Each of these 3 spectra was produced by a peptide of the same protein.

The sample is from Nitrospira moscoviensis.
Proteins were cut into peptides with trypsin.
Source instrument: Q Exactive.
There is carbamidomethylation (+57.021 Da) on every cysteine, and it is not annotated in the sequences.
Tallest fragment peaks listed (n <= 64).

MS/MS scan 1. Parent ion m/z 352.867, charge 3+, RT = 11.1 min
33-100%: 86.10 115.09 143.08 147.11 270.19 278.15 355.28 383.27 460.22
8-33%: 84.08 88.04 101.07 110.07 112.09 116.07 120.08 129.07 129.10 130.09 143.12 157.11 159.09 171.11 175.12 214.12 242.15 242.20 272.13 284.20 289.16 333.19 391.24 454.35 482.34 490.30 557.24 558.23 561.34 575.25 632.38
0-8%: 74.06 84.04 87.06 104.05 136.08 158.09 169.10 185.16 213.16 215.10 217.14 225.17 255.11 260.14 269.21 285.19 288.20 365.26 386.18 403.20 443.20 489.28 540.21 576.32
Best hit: RILVDGNNR (0.99)
Assignments: 86.10 [immonium L/I], 87.06 [immonium N], 88.04 [immonium D], 112.09 [immonium R-NH3], 157.11 [y_1-H2O], 158.09 [y_1-NH3], 175.12 [y_1], 242.20 [a_2], 270.19 [b_2], 272.13 [y_2-NH3], 289.16 [y_2], 355.28 [a_3], 365.26 [b_3-H2O], 383.27 [b_3], 386.18 [y_3-NH3], 403.20 [y_3], 443.20 [y_4-NH3], 454.35 [a_4], 460.22 [y_4], 482.34 [b_4], 557.24 [y_5-H2O], 575.25 [y_5]
Probably co-isolated: AAAVIMK/2 at m/z 352.21, with 143.08 [b_2], 147.11 [y_1], 214.12 [b_3], 278.15 [y_2], 391.24 [y_3], 490.30 [y_4], 561.34 [y_5], 632.38 [y_6]

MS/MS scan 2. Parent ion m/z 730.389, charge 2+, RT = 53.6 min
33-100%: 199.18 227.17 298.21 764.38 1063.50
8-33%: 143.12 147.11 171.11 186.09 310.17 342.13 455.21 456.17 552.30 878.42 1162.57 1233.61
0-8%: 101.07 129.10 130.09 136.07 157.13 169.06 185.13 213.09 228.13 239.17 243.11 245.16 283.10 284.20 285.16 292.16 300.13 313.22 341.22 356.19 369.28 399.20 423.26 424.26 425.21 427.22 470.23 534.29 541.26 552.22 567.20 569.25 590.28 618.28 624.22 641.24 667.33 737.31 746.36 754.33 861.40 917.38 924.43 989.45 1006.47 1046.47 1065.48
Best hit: LIAVGQNPDEIYK (0.99)
Assignments: 101.07 [immonium Q], 129.10 [y_1-H2O], 130.09 [y_1-NH3], 136.07 [immonium Y], 143.12 [internal AV-CO], 147.11 [y_1], 157.13 [internal IA-CO], 171.11 [internal AV], 185.13 [internal IA], 186.09 [internal GQ], 199.18 [a_2], 213.09 [internal PD], 227.17 [b_2], 228.13 [internal AVG], 243.11 [internal QN], 284.20 [internal IAV], 285.16 [internal VGQ], 292.16 [y_2-H2O], 298.21 [b_3], 300.13 [internal GQN], 310.17 [y_2], 341.22 [internal IAVG], 342.13 [internal PDE], 356.19 [internal AVGQ], 399.20 [internal VGQN], 423.26 [y_3], 455.21 [internal PDEI], 456.17 [internal NPDE], 534.29 [y_4-H2O], 552.30 [y_4], 618.28 [internal PDEIY], 667.33 [y_5], 746.36 [y_6-H2O], 764.38 [y_6], 861.40 [y_7-NH3], 878.42 [y_7], 989.45 [y_8-NH3], 1006.47 [y_8], 1046.47 [y_9-NH3], 1063.50 [y_9], 1162.57 [y_10], 1233.61 [y_11]

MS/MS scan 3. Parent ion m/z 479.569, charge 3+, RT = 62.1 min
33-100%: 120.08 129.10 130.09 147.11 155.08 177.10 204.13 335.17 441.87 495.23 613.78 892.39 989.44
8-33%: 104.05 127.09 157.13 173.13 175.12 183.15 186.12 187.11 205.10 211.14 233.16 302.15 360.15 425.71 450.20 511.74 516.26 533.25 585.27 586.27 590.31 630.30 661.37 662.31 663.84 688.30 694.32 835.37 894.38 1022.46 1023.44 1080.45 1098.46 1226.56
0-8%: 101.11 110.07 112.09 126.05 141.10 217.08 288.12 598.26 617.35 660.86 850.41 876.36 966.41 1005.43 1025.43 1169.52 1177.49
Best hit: LPGFGDRPFDMGK (0.99)
Assignments: 101.11 [immonium K], 104.05 [immonium M], 112.09 [immonium R-NH3], 120.08 [immonium F], 127.09 [internal PG-CO], 129.10 [y_1-H2O], 130.09 [y_1-NH3], 147.11 [y_1], 155.08 [internal PG], 177.10 [internal GF-CO], 183.15 [a_2], 186.12 [y_2-H2O], 187.11 [y_2-NH3], 204.13 [y_2], 205.10 [internal GF], 211.14 [b_2], 302.15 [internal PGF], 335.17 [y_3], 360.15 [internal PFD], 425.71 [y_7++], 441.87 [y_12+++], 450.20 [y_4], 511.74 [y_9++], 516.26 [internal DRPF], 585.27 [y_10++], 613.78 [y_11++], 630.30 [internal PGFGDR], 662.31 [y_12++], 694.32 [y_6], 850.41 [y_7], 1022.46 [y_9], 1226.56 [y_11]

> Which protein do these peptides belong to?
Putative Ferredoxin-NADP(+) reductase (NITMOv2_2087, A0A0K2GCC5).

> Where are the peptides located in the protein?
LPGFGDRPFDMGK (135-147), LIAVGQNPDEIYK (215-227), RILVDGNNR (255-263).

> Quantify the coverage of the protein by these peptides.
35 of the 450 residues, or 8%.